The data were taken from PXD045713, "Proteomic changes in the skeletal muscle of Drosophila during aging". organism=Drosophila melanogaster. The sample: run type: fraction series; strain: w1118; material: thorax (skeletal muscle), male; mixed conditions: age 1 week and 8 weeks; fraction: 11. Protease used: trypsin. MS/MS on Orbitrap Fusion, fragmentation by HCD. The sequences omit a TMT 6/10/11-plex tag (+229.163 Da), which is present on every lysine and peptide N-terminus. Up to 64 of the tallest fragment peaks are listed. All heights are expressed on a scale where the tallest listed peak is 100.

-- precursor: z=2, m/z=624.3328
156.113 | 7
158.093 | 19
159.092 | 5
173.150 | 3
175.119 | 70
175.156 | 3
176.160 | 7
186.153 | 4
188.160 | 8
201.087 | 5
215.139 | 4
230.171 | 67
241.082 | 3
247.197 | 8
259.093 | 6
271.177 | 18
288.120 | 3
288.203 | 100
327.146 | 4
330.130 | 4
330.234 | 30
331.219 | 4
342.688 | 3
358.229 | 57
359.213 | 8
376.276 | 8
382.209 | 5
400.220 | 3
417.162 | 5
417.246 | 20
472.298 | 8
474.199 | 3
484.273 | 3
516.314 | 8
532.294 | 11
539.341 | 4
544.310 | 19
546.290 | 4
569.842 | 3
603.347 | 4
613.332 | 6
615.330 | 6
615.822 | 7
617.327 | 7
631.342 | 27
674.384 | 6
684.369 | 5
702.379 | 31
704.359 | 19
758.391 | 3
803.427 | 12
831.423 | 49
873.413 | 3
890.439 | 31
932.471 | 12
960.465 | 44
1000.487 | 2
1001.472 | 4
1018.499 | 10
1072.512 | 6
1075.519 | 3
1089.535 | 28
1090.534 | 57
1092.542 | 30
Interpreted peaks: {"175.119": "y1 +R", "288.203": "y2 +L", "417.246": "y3 +E", "546.290": "y4 +E", "617.327": "y5 +A", "704.359": "y6 +S", "890.439": "y7 +W", "358.229": "b1 +Q", "544.310": "b2 +W", "631.342": "b3 +S", "702.379": "b4 +A", "831.423": "b5 +E", "960.465": "b6 +E", "158.093": "y1-NH3", "271.177": "y2-NH3", "400.220": "y3-NH3", "873.413": "y7-NH3", "613.332": "b3-H2O", "684.369": "b4-H2O", "330.234": "a1", "516.314": "a2", "603.347": "a3", "674.384": "a4", "803.427": "a5", "932.471": "a6", "615.330": "prec-H2O^2", "615.822": "prec-NH3^2", "201.087": "int. AE", "241.082": "int. EE-H2O", "259.093": "int. EE", "288.120": "int. SAE", "330.130": "int. AEE", "417.162": "int. SAEE", "474.199": "int. WSAE", "159.092": "imm. W", "230.171": "tag ion"}
Possible peptides:
  QWSAEELR - 0.99
Mods: only the fixed ones; Elemental formula: C52[13C]4H87N14[15N]O17; Calculated monoisotopic mass: 1246.6509 Da; Error: +0.1 ppm; Matched intensity: 74%; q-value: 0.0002; Protein match: Tiggrin (Tig, Q9VMD9); Residues: 1090-1097; Precursor neutral mass: 1246.651 Da